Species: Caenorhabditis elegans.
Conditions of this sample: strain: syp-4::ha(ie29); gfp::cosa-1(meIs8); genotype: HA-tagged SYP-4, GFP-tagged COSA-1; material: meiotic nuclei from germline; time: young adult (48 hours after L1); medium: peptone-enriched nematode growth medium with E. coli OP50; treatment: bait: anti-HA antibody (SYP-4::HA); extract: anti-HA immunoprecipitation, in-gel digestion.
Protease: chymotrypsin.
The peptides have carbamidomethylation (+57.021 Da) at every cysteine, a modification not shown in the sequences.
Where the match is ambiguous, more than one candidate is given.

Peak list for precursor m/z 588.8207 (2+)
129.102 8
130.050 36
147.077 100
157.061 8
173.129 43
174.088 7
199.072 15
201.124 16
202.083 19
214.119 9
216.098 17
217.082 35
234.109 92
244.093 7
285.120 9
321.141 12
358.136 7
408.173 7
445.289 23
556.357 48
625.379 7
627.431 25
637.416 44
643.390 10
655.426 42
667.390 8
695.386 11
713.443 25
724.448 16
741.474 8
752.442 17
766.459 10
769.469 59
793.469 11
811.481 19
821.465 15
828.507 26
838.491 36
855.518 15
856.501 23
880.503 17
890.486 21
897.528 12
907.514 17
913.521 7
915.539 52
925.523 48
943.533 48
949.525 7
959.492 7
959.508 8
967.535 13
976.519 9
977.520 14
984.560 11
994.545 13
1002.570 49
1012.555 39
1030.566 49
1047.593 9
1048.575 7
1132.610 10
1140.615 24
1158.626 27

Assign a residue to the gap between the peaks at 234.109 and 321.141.
It works out to 87.032, which fits serine (S) (residue mass 87.032).

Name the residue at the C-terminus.
Glutamine, written Q.

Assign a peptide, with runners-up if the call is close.
- TVRAKVNSSSQ - 99%

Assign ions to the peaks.
147.077 → y1
234.109 → y2
321.141 → y3
408.173 → y4
976.519 → y9
201.124 → b2
556.357 → b5
655.426 → b6
769.469 → b7
856.501 → b8
943.533 → b9
1030.566 → b10
130.050 → y1-NH3
216.098 → y2-H2O
217.082 → y2-NH3
959.492 → y9-NH3
637.416 → b6-H2O
752.442 → b7-NH3
838.491 → b8-H2O
925.523 → b9-H2O
1012.555 → b10-H2O
173.129 → a2
627.431 → a6
741.474 → a7
828.507 → a8
915.539 → a9
1002.570 → a10
174.088 → NS-CO internal
202.083 → NS internal
214.119 → VN internal

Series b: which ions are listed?
b2, b5, b6, b7, b8, b9 and b10.

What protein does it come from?
Probable voltage-dependent anion-selective channel (vdac-1, Q21752), residues 232 to 242.

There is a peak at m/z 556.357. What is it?
That peak, m/z 556.357, is b5: the first 5 residues (TVRAK), charge 1+.

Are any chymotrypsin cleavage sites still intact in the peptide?
Missed cleavages: none.